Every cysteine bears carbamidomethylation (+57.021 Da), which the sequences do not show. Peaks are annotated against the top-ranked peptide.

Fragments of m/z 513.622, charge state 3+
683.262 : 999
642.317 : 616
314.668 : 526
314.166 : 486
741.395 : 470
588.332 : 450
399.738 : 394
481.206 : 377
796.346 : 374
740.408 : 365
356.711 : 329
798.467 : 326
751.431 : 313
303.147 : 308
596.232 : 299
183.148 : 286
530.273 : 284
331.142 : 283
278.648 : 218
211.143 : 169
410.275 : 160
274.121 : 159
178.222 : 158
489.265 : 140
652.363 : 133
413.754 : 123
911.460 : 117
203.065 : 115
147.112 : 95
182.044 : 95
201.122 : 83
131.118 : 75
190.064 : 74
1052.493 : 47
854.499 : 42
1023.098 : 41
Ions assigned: 147.112: y1, 489.265: y5, 588.332: y6, 798.467: y8, 399.738: y8(2+), 642.317: b6, 314.166: y3-17
Candidates, best first: {"RLEDAGVPIVGTSPK": "strong"}
Mods: none | Formula: C67H115N19O22 | Calculated mass: 1537.8464 Da | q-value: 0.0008 | From protein: Carbamoyl phosphate synthase large chain (carB, A0QWS5) | Residues: 667-681 | Measured neutral mass: 1537.844 Da | Residues the ladder does not order: R1-G6, P8-I9, G11-P14

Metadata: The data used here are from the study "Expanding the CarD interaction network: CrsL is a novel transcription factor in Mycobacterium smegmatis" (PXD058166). Sample species: Mycolicibacterium smegmatis. The sample: material: cells; genotype: CarD-FLAG; treatment: anhydrotetracycline induction; dose: 1 ng/mL anhydrotetracycline; time: stationary phase (24 h); medium: Middlebrook 7H9 with 0.2% glycerol and 0.05% Tween 80; extract: anti-FLAG immunoprecipitation eluate. Protease used: trypsin. The fragmentation method was HCD, and the measurements were made on Orbitrap Fusion Lumos.